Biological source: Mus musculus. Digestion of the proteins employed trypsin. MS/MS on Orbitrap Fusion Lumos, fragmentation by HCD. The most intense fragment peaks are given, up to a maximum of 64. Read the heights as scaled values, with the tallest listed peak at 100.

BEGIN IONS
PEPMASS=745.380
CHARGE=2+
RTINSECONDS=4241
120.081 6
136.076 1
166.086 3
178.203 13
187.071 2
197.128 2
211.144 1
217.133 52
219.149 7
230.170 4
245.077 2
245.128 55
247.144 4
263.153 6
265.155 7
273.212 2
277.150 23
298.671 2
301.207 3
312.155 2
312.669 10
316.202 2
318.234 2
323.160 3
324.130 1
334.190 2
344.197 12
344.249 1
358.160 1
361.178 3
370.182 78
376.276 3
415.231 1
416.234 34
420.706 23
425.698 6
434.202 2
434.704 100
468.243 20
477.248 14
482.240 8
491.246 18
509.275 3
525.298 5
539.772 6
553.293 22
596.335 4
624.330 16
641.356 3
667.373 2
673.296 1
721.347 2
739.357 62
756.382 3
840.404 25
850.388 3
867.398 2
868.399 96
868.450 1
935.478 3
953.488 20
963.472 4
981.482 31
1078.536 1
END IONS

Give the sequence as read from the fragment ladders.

The precursor's neutral mass is 1488.745 Da, given m/z 745.380 and charge 2+.

Reading the y ions from the C-terminus, with water plus a proton (19.018) as the start:
y1 166.086: +147.068 = F
y2 265.155: +99.069 = V
y4 509.275: +244.120 = a gap that could be F + P, or L/I + M
Last y ion to whole peptide (MH+): 980.48 = a stretch of undetermined residues

The b ladder begins at 1.007 (a proton) and is read from the N-terminus:
b1 301.207: +300.200 = A with the terminal +229.16
b2 416.234: +115.027 = D
b3 553.293: +137.059 = H
b4 624.330: +71.037 = A
b5 739.357: +115.027 = D
b6 868.399: +129.042 = E
b7 981.482: +113.083 = L/I
b8 1078.536: +97.054 = P
Whole peptide (MH+, less water) minus the last b ion: 393.21 = a stretch of undetermined residues

Joining the ladders at b 1078.536 and y 265.155: 147.07 = F

For the matched peptide, [+229.1629]-ADHADEIPFVF, the calculated mass is 1488.745 Da. Note that the steps do not separate L from I.

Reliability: firm, 99%
Fragment ions: 120.081: immonium F, 166.086: y1, 187.071: internal-AD, 211.144: internal-IP, 217.133: internal-PF-CO, 230.170: tag ion, 245.077: internal-DE, 245.128: internal-PF, 247.144: y2-H2O, 265.155: y2, 273.212: a1, 301.207: b1, 324.130: internal-DHA, 344.197: internal-PFV, 358.160: internal-DEI, 361.178: b5-H2O 2+, 370.182: b5 2+, 416.234: b2, 425.698: b6-H2O 2+, 434.704: b6 2+, 482.240: b7-H2O 2+, 491.246: b7 2+, 509.275: y4, 525.298: a3, 539.772: b8 2+, 553.293: b3, 596.335: a4, 624.330: b4, 721.347: b5-H2O, 739.357: b5, 840.404: a6, 850.388: b6-H2O, 868.399: b6, 953.488: a7, 963.472: b7-H2O, 981.482: b7, 1078.536: b8